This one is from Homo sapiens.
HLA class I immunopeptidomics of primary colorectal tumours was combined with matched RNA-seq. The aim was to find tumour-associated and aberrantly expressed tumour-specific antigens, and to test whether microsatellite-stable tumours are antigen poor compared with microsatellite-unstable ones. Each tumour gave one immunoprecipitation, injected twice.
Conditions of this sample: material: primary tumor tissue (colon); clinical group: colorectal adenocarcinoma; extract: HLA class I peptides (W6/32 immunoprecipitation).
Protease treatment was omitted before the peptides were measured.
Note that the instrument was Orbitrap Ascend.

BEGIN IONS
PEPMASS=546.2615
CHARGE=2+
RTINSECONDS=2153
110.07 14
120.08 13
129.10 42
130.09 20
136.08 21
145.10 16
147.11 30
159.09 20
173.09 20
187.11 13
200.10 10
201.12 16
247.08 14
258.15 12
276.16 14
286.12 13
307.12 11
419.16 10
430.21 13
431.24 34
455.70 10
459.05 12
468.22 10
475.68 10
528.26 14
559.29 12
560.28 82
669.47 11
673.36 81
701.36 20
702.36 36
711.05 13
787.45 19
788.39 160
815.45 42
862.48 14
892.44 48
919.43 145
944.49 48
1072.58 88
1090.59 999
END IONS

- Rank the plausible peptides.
  ATMDLEQQR
Certainty: high
Runners-up: nothing close

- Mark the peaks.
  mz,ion
431.24,y3
560.28,y4
673.36,y5
788.39,y6
919.43,y7
173.09,b2
419.16,b4
286.12,b3-H2O
145.10,a2

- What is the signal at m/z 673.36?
  m/z 673.36 is y5: the last 5 residues (LEQQR), charge 1+.

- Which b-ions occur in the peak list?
  b2 and b4.

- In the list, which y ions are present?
  y3, y4, y5, y6 and y7.

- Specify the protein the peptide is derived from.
  Myosin-14 (MYH14, Q7Z406), residues 1449 to 1457.